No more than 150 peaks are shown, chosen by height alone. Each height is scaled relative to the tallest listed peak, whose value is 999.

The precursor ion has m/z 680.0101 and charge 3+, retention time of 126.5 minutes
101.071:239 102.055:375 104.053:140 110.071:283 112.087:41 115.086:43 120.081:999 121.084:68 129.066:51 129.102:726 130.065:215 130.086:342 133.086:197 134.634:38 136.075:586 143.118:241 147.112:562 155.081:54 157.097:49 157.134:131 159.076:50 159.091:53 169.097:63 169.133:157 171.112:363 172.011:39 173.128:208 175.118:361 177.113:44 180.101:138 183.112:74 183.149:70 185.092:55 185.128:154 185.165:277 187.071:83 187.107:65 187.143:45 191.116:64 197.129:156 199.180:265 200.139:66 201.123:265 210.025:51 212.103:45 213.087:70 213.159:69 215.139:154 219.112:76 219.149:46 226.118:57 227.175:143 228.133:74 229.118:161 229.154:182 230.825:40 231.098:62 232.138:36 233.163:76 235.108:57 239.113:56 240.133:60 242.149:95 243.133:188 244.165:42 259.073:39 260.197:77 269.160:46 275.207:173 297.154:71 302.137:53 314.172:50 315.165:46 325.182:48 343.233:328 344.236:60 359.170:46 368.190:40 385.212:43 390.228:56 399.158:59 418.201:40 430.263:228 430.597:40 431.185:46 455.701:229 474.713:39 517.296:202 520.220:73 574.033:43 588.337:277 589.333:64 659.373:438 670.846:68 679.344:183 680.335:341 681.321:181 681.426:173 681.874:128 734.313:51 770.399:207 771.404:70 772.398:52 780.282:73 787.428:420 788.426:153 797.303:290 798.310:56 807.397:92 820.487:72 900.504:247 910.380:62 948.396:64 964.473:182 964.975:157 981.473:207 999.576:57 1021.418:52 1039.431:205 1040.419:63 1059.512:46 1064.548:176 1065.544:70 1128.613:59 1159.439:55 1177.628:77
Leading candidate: QM(+15.99)GYTEAIEVIQAASSPVK, very high, 99%
PTMs: oxidation on M2
Calculated mass: 2037.0089 Da
Precursor error: -0.2 ppm
Explained intensity: 39%
Bond coverage: 11 of 18
From protein: Nuclear factor NF-kappa-B p105 subunit (NFKB1, P19838)
Residues: 878-896
Precursor neutral mass: 2037.008 Da
Order taken from the database: Q1-A7, P17-V18
Assigned peaks: a1 101.071 | imm E 102.055 | imm M 104.053 | y1-H2O 129.102 | y1-NH3 130.086 | imm Y 136.075 | y1 147.112 | b2-CH4SO 212.103 | y2-NH3 229.154 | b2-NH3 259.073 | EAI internal 314.172 | y3 343.233 | y3 isotope 344.236 | y8-H2O^2 385.212 | y4 430.263 | y5 517.296 | y6 588.337 | y7 659.373 | y8-NH3 770.399 | y8-NH3 isotope 771.404 | b7-NH3 780.282 | y8 787.428 | y8 isotope 788.426 | b7 797.303 | b7 isotope 798.310 | y9 900.504 | b8 910.380 | y10 999.576 | b9-H2O 1021.418 | b9 1039.431 | y11 1128.613

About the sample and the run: The sample was taken from Homo sapiens. The digestion used trypsin. The data were collected using HCD fragmentation.